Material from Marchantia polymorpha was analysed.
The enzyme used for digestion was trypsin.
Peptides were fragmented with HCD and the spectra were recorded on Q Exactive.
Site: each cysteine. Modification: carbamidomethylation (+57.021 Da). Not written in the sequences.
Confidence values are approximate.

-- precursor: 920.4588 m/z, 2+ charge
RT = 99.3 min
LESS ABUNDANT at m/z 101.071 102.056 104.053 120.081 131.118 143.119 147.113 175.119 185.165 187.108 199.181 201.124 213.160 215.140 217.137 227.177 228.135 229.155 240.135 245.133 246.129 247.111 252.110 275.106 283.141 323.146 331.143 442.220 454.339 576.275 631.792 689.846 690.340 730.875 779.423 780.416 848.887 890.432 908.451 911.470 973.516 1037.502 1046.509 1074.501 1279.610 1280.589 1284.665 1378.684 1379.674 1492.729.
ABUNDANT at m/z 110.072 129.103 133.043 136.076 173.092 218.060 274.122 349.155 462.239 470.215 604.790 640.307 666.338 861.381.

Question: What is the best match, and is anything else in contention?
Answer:
1. HNAFPVLEENGAVLCGL, probability 0.99

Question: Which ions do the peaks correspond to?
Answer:
| m/z | ion |
|---|---|
| 349.155 | y3 |
| 604.790 | b11 2+ |
| 470.215 | b4 |
| 110.072 | Imm-H |
| 133.043 | Imm-C(cam) |
| 462.239 | y4 |
| 666.338 | b6 |
| 640.307 | b12 2+ |
| 120.081 | Imm-F |
| 331.143 | y3-H2O |
| 779.423 | b7 |
| 1279.610 | b12 |
| 1378.684 | b13 |
| 689.846 | b13 2+ |
| 323.146 | b3 |
| 228.135 | internal GAV |
| 442.220 | a4 |
| 1037.502 | b9 |
| 631.792 | b12-NH3 2+ |
| 252.110 | b2 |
| 576.275 | b10 2+ |
| 102.056 | Imm-E |

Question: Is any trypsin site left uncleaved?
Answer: None.

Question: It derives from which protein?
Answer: Chloride channel protein (Mp_3g25240, A0AAF6B4L8), residues 646 to 662 (shared; other genes: 1).

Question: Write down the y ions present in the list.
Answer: y3 and y4.